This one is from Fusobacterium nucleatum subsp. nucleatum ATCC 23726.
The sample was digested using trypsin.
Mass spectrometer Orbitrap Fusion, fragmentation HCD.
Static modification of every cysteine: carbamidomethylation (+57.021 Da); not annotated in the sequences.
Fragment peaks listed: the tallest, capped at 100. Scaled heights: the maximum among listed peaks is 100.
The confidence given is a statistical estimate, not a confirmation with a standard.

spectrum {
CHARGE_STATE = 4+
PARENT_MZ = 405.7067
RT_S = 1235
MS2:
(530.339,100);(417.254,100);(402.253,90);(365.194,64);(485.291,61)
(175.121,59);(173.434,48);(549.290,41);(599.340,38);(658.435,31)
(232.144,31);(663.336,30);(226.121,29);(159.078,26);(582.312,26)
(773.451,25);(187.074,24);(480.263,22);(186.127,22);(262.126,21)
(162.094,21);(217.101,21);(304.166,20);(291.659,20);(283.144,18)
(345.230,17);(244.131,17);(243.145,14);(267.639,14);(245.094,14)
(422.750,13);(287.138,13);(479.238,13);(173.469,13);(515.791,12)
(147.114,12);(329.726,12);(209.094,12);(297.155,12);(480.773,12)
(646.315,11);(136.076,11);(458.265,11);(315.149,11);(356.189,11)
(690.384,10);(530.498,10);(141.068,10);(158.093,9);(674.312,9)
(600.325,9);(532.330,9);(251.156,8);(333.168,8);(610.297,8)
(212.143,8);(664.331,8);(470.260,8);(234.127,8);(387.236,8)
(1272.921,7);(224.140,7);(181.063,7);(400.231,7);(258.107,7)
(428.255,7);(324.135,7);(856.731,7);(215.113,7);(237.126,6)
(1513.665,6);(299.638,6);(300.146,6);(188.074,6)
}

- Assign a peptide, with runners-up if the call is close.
  GKM(ox)EQADADKILER [secure, 99%]

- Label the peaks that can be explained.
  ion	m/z
y1-NH3+	158.09
y1+	175.12
b2+	186.13
y2-NH3+	287.14
y2+	304.17
b3-H2O+	315.15
y5++	329.73
b3+	333.17
y6++	387.24
y3-NH3+	400.23
y3+	417.25
y7++	422.75
internal ADKI	428.26
y8++	480.26
y9++	515.79
y4+	530.34
y5+	658.44